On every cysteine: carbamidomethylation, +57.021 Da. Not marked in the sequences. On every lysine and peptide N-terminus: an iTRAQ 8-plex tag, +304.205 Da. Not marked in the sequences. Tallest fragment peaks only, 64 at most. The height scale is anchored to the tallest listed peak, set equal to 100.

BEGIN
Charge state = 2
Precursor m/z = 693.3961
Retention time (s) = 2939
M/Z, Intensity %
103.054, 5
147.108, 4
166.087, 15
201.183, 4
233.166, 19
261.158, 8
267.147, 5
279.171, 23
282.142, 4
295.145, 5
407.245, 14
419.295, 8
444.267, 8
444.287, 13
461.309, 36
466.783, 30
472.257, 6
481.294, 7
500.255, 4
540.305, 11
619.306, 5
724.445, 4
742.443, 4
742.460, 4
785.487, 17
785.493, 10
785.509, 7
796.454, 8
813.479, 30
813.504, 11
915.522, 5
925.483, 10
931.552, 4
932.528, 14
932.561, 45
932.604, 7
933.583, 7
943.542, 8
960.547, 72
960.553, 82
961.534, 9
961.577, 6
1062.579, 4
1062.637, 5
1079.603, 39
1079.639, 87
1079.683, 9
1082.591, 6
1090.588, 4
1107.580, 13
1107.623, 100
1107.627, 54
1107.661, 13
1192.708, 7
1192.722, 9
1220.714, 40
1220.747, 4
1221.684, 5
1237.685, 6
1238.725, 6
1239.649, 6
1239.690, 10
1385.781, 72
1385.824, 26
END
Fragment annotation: 166.087: y1, 279.171: y2, 960.553: b6, 1107.627: b7, 1220.714: b8, 261.158: y2-H2O, 943.542: b6-NH3, 932.561: a6, 1079.639: a7, 1192.722: a8
Putative peptide: NPPLPHFIF
Assignment confidence: fair, 80%
Also possible: none
Measured neutral mass: 1384.778 Da

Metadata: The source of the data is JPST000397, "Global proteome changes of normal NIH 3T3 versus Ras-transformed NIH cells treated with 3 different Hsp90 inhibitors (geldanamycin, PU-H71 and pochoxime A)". Organism: Mus musculus. Conditions of this sample: material: cultured fibroblast cells; time: 24 h treatment; medium: DMEM with 10% fetal bovine serum; mixed in run: normal NIH-3T3 and Ras-transformed NIH-3T3 cells treated with vehicle (DMSO), geldanamycin, PU-H71 or pochoxime A. Enzyme used for proteolysis: trypsin. Analysis was carried out on TripleTOF 5600.